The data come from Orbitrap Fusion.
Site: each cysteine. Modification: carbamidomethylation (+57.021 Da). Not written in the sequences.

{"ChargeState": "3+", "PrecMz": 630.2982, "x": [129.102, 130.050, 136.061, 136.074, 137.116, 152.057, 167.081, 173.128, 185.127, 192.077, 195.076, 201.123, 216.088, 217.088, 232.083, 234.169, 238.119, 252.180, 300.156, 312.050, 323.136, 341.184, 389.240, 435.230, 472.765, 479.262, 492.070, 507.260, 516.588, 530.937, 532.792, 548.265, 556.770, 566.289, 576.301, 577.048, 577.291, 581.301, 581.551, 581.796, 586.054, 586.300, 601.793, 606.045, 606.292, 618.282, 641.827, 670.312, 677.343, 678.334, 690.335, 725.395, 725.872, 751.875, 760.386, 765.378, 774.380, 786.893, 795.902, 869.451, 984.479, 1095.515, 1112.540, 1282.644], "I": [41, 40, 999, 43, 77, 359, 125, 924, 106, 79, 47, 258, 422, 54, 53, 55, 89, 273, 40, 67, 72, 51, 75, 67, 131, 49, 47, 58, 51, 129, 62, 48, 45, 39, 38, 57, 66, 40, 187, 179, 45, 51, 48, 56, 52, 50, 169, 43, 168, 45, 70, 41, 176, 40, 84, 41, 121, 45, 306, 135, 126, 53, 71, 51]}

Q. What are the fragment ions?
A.
m/z 252.18: y2 +PK[Label:13C(6)15N(2)]
m/z 389.24: y3 +H
m/z 725.40: y6 +AQH
m/z 869.45: y8 +GS
m/z 435.23: y8^2
m/z 984.48: y9 +D
m/z 1112.54: y10 +Q
m/z 556.77: y10^2
m/z 1282.64: y12 +GL
m/z 641.83: y12^2
m/z 677.34: y13^2 +A
m/z 725.87: y14^2 +P
m/z 201.12: b2 +SL
m/z 137.12: y1-H2O
m/z 234.17: y2-H2O
m/z 1095.52: y10-NH3
m/z 548.27: y10-NH3^2
m/z 760.39: y15-H3PO4^2
m/z 795.90: y16-H3PO4^2
m/z 341.18: b4-H3PO4
m/z 566.29: b7-H3PO4
m/z 173.13: a2
m/z 185.13: int(LA)

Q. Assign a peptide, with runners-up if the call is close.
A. SLAS[Phospho]PAGLQDGSAQHHPK[Label:13C(6)15N(2)]
Probability: 0.99